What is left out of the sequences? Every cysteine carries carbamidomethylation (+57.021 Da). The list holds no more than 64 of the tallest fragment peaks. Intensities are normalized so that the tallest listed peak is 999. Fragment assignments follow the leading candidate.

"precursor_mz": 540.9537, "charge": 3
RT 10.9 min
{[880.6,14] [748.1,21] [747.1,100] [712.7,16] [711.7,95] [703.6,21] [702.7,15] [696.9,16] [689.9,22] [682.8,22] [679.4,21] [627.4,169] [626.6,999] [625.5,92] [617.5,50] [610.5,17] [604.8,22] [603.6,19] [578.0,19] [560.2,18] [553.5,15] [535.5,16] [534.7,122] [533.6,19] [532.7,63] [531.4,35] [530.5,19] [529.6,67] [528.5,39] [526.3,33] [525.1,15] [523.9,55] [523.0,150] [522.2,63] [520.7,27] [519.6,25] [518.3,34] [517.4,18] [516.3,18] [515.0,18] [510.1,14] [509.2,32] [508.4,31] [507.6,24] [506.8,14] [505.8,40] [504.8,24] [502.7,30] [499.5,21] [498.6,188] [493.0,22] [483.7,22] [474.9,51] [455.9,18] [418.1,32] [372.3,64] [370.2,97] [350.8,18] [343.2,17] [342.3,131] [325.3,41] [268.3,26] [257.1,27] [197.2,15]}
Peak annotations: 257.1 is b4 | 342.3 is a5 | 370.2 is b5 | 372.3 is y4 | 498.6 is y16+++ | 526.3 is y6-H2O | 625.5 is b14++ | 626.6 is y13++ | 682.8 is y14++ | 711.7 is y15++ | 747.1 is y16++
Best candidate: GAAGLPGPKGDRGDAGPK
Match confidence: probable, 90%
Precursor error: +0.8 ppm
Intensity explained: 51%
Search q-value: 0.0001
Protein: Collagen alpha-1(I) chain (Col1a1, P02454)
Position in protein: 723-740
Measured neutral mass: 1619.839 Da
Order not shown by the fragments: G1-A2, P6-D14, A15-K18

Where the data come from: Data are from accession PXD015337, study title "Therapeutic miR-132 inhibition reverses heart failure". Source organism: Rattus norvegicus. The sample: material: neonatal rat cardiomyocytes, membrane protein fraction. The protein sample was treated with trypsin for digestion. Data acquired on Orbitrap Fusion Lumos. Fragment m/z values are accurate only to about 0.5.